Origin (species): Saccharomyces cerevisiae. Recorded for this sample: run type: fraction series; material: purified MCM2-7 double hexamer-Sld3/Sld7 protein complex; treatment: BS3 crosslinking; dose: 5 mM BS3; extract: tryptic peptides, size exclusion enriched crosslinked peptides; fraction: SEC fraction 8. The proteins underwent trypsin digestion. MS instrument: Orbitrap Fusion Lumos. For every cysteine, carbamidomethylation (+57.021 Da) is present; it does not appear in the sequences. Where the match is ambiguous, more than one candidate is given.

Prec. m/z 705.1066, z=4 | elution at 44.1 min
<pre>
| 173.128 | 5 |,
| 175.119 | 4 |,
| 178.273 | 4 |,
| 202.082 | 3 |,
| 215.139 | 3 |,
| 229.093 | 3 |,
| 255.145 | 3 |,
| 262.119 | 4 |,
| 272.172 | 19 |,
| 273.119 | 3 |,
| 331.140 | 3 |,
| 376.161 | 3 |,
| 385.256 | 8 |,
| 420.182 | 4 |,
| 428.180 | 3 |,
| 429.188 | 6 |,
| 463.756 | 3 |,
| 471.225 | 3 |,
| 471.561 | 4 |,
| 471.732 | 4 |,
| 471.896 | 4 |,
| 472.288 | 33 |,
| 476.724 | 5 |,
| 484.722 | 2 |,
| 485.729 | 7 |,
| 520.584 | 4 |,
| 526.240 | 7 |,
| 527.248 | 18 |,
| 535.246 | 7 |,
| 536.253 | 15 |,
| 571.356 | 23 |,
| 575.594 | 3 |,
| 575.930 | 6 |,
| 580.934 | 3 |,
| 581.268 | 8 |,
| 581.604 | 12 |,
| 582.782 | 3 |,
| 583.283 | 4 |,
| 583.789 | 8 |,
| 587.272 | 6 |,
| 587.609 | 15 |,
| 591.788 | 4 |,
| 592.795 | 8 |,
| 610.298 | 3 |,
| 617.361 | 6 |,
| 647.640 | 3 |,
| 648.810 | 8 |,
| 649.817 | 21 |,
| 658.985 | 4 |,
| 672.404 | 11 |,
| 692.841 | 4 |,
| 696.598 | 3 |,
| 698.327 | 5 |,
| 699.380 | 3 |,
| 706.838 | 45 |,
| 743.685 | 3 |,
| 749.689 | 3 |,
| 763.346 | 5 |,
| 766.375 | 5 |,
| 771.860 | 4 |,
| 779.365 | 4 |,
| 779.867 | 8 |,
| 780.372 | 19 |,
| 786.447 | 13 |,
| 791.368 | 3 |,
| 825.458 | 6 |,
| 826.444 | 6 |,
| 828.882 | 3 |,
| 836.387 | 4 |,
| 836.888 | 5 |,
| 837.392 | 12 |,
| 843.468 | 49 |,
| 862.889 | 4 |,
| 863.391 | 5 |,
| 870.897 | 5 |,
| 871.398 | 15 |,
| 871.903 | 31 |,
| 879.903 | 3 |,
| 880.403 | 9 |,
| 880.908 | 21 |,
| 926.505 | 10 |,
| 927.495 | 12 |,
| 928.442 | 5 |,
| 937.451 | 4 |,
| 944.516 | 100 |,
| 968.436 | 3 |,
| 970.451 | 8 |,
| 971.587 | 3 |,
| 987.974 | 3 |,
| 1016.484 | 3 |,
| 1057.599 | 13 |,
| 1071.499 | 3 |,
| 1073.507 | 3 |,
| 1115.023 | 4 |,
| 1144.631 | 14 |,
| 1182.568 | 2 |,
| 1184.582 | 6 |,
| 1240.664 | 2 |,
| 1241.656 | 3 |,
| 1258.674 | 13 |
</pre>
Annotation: 175.12 (y1 +R); 272.17 (y2 +P); 385.26 (y3 +L); 472.29 (y4 +S); 571.36 (y5 +V); 672.40 (y6 +T); 786.45 (y7 +N); 843.47 (y8 +G); 944.52 (y9 +T); 1057.60 (y10 +I); 1144.63 (y11 +S); 1258.67 (y12 +N); 429.19 (b7++); 970.45 (b8 +I); 485.73 (b8++); 1071.50 (b9 +T); 536.25 (b9++); 1184.58 (b10 +I); 592.80 (b10++); 649.82 (b11++ +N); 706.84 (b12++ +N); 471.56 (b12+++); 780.37 (b13++ +F); 520.58 (b13+++); 837.39 (b14++ +N); 880.91 (b15++ +S); 587.61 (b15+++); 937.45 (b16++ +I); 987.97 (b17++ +T); 658.99 (b17+++); 1016.48 (b18++ +G); 1073.51 (b19++ +N); 749.69 (b20+++ +T); 255.15 (y2-NH3); 825.46 (y8-H2O); 826.44 (y8-NH3); 926.51 (y9-H2O); 927.50 (y9-NH3); 463.76 (y9-H2O++); 1240.66 (y12-H2O); 1241.66 (y12-NH3); 420.18 (b7-H2O++); 476.72 (b8-H2O++); 527.25 (b9-H2O++); 583.79 (b10-H2O++); 698.33 (b12-NH3++); 771.86 (b13-NH3++); 828.88 (b14-NH3++); 871.90 (b15-H2O++); 928.44 (b16-H2O++); 1115.02 (b20-H2O++); 202.08 (NS internal); 215.14 (IT internal); 229.09 (NN internal); 262.12 (NF internal); 273.12 (TGN internal); 376.16 (NNF internal); 471.90 (b12+++ isotope)
Top candidate: NCRHTTSITINNFNSITGNTVSLPR
Confidence: near certain, 99%
Mods: only the fixed ones
Molecular formula: C117H193N39O40S
Calculated monoisotopic mass: 2816.3988 Da
Precursor error: -0.5 ppm
Bonds covered: 18 of 24
From protein: Minichromosome maintenance protein 5 (MCM5, P29496)
Protein positions: 185-209
Protein's organism: Saccharomyces cerevisiae
Measured neutral mass: 2816.397 Da
Stretches of unproven order: N1-S7